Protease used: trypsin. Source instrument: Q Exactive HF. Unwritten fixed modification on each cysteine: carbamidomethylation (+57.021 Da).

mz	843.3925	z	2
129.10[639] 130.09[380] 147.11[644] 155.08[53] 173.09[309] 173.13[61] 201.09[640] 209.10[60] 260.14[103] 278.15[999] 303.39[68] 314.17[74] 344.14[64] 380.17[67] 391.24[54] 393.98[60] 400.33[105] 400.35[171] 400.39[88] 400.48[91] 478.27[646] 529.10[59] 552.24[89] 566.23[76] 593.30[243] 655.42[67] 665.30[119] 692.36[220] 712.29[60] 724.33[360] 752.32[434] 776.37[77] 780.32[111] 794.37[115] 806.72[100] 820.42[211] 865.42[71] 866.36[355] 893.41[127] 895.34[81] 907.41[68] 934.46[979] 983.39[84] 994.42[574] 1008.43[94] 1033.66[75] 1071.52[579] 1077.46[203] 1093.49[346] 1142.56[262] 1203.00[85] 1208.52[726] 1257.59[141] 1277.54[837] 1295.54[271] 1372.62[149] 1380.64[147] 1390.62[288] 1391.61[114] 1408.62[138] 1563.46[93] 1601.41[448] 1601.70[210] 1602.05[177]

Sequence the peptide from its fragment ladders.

For the precursor at m/z 843.3925 in charge state 2+, the neutral mass is 1684.770 Da.

The y ladder begins at 19.018 (water plus a proton) and is read from the C-terminus:
y1 147.11: +128.09 = K
y2 278.15: +131.04 = M
y3 391.24: +113.09 = L/I
y4 478.27: +87.03 = S
y5 593.30: +115.03 = D
y6 692.36: +99.06 = V
y7 820.42: +128.06 = Q
y8 934.46: +114.04 = N
y9 1071.52: +137.06 = H
y10 1142.56: +71.04 = A
y11 1257.59: +115.03 = D
y12 1372.62: +115.03 = D
Interval from the last y ion to the full peptide (MH+): 313.16 = residues left unassigned

The b series goes from the N-terminus, and its starting value is a proton (1.007):
b2 201.09: +200.08 = a gap, perhaps A + E
b3 314.17: +113.08 = L/I
b? 752.32: +438.15 = residues left unassigned
b? 866.36: +114.04 = N
b? 994.42: +128.06 = Q
b? 1093.49: +99.07 = V
b? 1208.52: +115.03 = D
b? 1295.54: +87.02 = S
b? 1408.62: +113.08 = L/I
Beyond the last b ion, up to the whole peptide (MH+, less water): 259.15 = a gap, perhaps K + M

Sequence with mass gaps: <gap 200.08>LDDAHNQVDSLMK. Read L as L or I.

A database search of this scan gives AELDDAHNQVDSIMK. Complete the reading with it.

The gap of 200.08 is AE, calculated 200.080.
The peptide's calculated mass is 1684.773 Da.

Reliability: firm, 99%
Assignments:
mz,ion
129.10,y1-H2O
130.09,y1-NH3
147.11,y1
173.09,a2
201.09,b2
209.10,internal AH
260.14,y2-H2O
278.15,y2
314.17,b3
344.14,internal LDD
380.17,internal HNQ
391.24,y3
478.27,y4
593.30,y5
692.36,y6
724.33,a7
752.32,b7
820.42,y7
866.36,b8
934.46,y8
994.42,b9
1071.52,y9
1093.49,b10
1142.56,y10
1208.52,b11
1257.59,y11
1277.54,b12-H2O
1295.54,b12
1372.62,y12
1380.64,a13
1390.62,b13-H2O
1391.61,b13-NH3
1408.62,b13